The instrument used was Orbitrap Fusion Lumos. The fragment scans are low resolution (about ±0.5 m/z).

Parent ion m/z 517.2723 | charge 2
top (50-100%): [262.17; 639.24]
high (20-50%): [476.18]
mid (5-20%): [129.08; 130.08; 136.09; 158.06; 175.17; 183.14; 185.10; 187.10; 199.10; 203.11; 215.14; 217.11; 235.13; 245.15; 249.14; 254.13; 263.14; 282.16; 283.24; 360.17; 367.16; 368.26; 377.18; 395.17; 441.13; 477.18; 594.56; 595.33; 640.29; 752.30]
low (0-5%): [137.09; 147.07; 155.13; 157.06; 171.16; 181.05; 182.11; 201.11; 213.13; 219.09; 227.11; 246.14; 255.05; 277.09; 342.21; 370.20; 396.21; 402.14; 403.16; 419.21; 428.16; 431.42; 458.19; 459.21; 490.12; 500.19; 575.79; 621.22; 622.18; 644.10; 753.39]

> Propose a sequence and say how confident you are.
[-17.0265]-QAVLYVDSR - secure

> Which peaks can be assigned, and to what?
Imm-Y = 136.09, a2 = 155.13, y1-NH3 = 158.06, y1 = 175.17, b2 = 183.14, y2-NH3 = 245.15, a3 = 254.13, y2 = 262.17, b3 = 282.16, y3-NH3 = 360.17, y3 = 377.18, b4 = 395.17, y4-H2O = 458.19, y4-NH3 = 459.21, y4 = 476.18, y4 isotope = 477.18, y5-H2O = 621.22, y5 = 639.24, y6 = 752.30, y6 isotope = 753.39

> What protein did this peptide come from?
Ketimine reductase mu-crystallin (Crym, Q9QYU4), residues 242 to 250.

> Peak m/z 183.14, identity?
m/z 183.14 = b2; the first 2 residues (QA), charge 1+.

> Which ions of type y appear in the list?
y1, y2, y3, y4, y5 and y6.